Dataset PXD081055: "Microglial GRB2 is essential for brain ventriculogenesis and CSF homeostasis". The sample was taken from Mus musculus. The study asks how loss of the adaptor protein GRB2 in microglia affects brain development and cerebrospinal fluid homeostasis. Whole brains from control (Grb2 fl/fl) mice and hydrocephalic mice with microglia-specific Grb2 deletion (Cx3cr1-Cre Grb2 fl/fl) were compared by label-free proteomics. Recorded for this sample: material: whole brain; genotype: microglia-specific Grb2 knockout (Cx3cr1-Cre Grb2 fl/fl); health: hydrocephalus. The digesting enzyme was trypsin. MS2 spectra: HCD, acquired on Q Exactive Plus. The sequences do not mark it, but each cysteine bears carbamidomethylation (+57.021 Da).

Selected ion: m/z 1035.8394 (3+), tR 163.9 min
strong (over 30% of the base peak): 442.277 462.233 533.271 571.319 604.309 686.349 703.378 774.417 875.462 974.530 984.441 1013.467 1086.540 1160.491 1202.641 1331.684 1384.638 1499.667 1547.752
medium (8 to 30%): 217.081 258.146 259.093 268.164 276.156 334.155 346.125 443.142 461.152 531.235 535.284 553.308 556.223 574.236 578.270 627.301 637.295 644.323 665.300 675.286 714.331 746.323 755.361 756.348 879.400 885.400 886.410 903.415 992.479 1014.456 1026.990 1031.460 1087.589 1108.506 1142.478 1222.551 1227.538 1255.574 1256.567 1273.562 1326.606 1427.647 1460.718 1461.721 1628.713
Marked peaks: 276.156 y2; 462.233 y3; 533.271 y4; 604.309 y5; 703.378 y6; 774.417 y7; 875.462 y8; 974.530 y9; 1202.641 y11; 1331.684 y12; 1460.718 y13; 1547.752 y14; 531.235 b5; 644.323 b6; 1031.460 b9; 1160.491 b10; 1273.562 b11; 258.146 y2-H2O; 686.349 y6-NH3; 627.301 b6-NH3; 755.361 b7-H2O; 756.348 b7-NH3; 1142.478 b10-H2O; 1255.574 b11-H2O; 1256.567 b11-NH3; 1326.606 b12-H2O; 1427.647 b13-H2O; 217.081 internal SE; 259.093 internal EE; 346.125 internal SEE; 461.152 internal SEED; 1461.721 y13+i
Top candidate: TVSNELEEEELATLSEEDIVTAVAAWEK
P(correct): 99%
Molecular formula: C134H213N31O53; Theoretical neutral mass: 3104.4925 Da; Precursor error: +1.2 ppm; Share of listed intensity explained: 58%; Source protein: Methionine--tRNA ligase, cytoplasmic (Mars1, Q68FL6); Protein's organism: Mus musculus
Likely interfering peptide: LMSANASDLPLSIECFMNDIDVSGTMNR/3 at m/z 1034.47, with 578.270 y5; 665.300 y6; 879.400 y8; 992.479 y9; 1499.667 y13